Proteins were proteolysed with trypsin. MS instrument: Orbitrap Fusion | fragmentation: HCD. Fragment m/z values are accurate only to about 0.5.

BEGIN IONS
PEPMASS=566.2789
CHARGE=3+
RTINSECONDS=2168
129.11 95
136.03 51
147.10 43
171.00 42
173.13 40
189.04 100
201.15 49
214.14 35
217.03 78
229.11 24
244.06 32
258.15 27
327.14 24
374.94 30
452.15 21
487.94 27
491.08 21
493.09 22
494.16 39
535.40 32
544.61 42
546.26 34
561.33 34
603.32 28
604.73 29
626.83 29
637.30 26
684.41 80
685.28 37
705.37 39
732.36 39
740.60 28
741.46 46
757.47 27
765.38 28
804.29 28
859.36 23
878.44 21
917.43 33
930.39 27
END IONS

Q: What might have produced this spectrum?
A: SEIDMNEIKAQYQK
Conf.: 99%

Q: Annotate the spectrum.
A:
- 129.11: y(1)-H2O
- 136.03: Imm-Y
- 147.10: y(1)
- 189.04: a(2)
- 217.03: b(2)
- 258.15: y(2)-NH3
- 561.33: y(9)^2
- 626.83: y(10)^2
- 637.30: y(5)
- 684.41: y(11)^2
- 740.60: y(12)^2
- 765.38: y(6)
- 878.44: y(7)

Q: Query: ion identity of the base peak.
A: That's a(2) at m/z 189.04, in other words the first 2 residues (SE), charge 1+, minus CO.

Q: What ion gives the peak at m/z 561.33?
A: The annotation at m/z 561.33 is y(9)^2, which stands for the last 9 residues (NEIKAQYQK), charge 2+.